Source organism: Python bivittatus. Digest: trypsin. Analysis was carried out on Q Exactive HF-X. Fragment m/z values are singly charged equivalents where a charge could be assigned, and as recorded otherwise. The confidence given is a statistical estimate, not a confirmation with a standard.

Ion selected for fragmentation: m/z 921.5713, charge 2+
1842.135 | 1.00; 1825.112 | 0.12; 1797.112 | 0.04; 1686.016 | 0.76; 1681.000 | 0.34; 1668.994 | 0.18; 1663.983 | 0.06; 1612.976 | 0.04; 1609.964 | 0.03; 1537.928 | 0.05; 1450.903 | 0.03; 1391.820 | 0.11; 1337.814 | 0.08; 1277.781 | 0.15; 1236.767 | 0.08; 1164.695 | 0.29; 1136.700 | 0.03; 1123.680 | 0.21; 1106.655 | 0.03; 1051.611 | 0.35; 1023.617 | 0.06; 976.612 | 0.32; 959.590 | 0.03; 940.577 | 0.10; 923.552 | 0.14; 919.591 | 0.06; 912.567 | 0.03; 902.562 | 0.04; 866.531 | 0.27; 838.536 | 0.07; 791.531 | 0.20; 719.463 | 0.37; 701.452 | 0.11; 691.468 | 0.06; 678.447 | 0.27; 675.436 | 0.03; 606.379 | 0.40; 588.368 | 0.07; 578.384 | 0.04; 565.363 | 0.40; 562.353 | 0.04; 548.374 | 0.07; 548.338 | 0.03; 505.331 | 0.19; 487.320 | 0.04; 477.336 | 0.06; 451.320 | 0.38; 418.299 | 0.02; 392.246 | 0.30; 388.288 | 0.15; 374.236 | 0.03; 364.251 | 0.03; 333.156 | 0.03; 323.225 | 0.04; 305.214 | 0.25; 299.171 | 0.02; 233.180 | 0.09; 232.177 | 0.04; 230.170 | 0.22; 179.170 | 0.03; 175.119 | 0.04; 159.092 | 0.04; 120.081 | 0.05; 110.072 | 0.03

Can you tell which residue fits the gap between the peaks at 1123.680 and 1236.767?
Measured gap 113.087 versus residue mass 113.084: a match to leucine or isoleucine (L/I).

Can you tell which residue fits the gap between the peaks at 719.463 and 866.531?
The step is 147.068; phenylalanine (F) has residue mass 147.068 and matches it.

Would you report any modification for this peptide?
Yes, a TMTpro tag on the N-terminus and a TMTpro tag on K11.

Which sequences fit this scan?
[+304.2071]-SLTLFGQLLNK[+304.2071]
Confidence: 0.99

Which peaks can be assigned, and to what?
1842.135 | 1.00 [prec]; 1825.112 | 0.12 [?]; 1797.112 | 0.04 [?]; 1686.016 | 0.76 [?]; 1681.000 | 0.34 [?]; 1668.994 | 0.18 [?]; 1663.983 | 0.06 [?]; 1612.976 | 0.04 [?]; 1609.964 | 0.03 [?]; 1537.928 | 0.05 [?]; 1450.903 | 0.03 [y10]; 1391.820 | 0.11 [b10]; 1337.814 | 0.08 [y9]; 1277.781 | 0.15 [b9]; 1236.767 | 0.08 [y8]; 1164.695 | 0.29 [b8]; 1136.700 | 0.03 [a8]; 1123.680 | 0.21 [y7]; 1106.655 | 0.03 [y7-NH3]; 1051.611 | 0.35 [b7]; 1023.617 | 0.06 [a7]; 976.612 | 0.32 [y6]; 959.590 | 0.03 [y6-NH3]; 940.577 | 0.10 [?]; 923.552 | 0.14 [b6]; 919.591 | 0.06 [y5]; 912.567 | 0.03 [prec-H2O++]; 902.562 | 0.04 [y5-NH3]; 866.531 | 0.27 [b5]; 838.536 | 0.07 [a5]; 791.531 | 0.20 [y4]; 719.463 | 0.37 [b4]; 701.452 | 0.11 [b4-H2O]; 691.468 | 0.06 [a4]; 678.447 | 0.27 [y3]; 675.436 | 0.03 [?]; 606.379 | 0.40 [b3]; 588.368 | 0.07 [b3-H2O]; 578.384 | 0.04 [a3]; 565.363 | 0.40 [y2]; 562.353 | 0.04 [?]; 548.374 | 0.07 [?]; 548.338 | 0.03 [y2-NH3]; 505.331 | 0.19 [b2]; 487.320 | 0.04 [b2-H2O]; 477.336 | 0.06 [a2]; 451.320 | 0.38 [y1]; 418.299 | 0.02 [?]; 392.246 | 0.30 [b1]; 388.288 | 0.15 [?]; 374.236 | 0.03 [?]; 364.251 | 0.03 [a1]; 333.156 | 0.03 [internal-FGQ]; 323.225 | 0.04 [?]; 305.214 | 0.25 [cleaved tag]; 299.171 | 0.02 [internal-GQL]; 233.180 | 0.09 [?]; 232.177 | 0.04 [?]; 230.170 | 0.22 [?]; 179.170 | 0.03 [?]; 175.119 | 0.04 [?]; 159.092 | 0.04 [?]; 120.081 | 0.05 [imm(F)]; 110.072 | 0.03 [?]

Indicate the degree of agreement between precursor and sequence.
The calculated m/z equals 921.5709; accordingly, the error equals +0.5 ppm.

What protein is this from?
Plexin-A1 (PLXNA1, A0A9F2QZ98), residues 502 to 512.

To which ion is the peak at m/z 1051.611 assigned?
That's b7 at m/z 1051.611, in other words the first 7 residues (SLTLFGQ), charge 1+.